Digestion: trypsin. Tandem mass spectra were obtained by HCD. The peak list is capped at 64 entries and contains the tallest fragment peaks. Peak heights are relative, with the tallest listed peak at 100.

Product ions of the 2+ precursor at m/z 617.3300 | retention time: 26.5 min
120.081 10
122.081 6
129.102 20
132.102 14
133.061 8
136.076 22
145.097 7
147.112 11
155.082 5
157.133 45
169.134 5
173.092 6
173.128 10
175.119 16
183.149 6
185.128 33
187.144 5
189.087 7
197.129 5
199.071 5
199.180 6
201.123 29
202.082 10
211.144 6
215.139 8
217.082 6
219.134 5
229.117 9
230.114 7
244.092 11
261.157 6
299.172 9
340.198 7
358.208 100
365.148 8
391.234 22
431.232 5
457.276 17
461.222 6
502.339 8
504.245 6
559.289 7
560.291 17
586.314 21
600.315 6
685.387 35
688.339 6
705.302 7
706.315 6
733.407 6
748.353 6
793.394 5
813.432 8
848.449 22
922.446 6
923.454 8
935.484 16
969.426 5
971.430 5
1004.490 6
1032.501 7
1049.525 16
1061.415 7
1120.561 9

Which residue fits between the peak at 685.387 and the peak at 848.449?
With a residue mass of 163.063, tyrosine (Y) matches the gap of 163.062.

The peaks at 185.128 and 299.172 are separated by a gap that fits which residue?
Measured gap 114.044 versus residue mass 114.043: a match to asparagine (N).

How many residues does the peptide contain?
12 residues long.

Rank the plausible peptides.
LANSYVEVPGGK, 99%

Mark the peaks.
147.112 -> y1+, 261.157 -> y3+, 358.208 -> y4+, 457.276 -> y5+, 586.314 -> y6+, 685.387 -> y7+, 848.449 -> y8+, 935.484 -> y9+, 1049.525 -> y10+, 1120.561 -> y11+, 185.128 -> b2+, 299.172 -> b3+, 129.102 -> y1-H2O+, 340.198 -> y4-H2O+, 1032.501 -> y10-NH3+, 157.133 -> a2+, 155.082 -> int(PG), 169.134 -> int(VP-CO), 197.129 -> int(VP), 201.123 -> int(VE-CO), 202.082 -> int(NS), 229.117 -> int(VE), 365.148 -> int(NSY), 136.076 -> immonium Y

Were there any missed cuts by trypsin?
Zero.

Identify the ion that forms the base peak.
For m/z 358.208, the assignment is y4+: the last 4 residues (PGGK), charge 1+.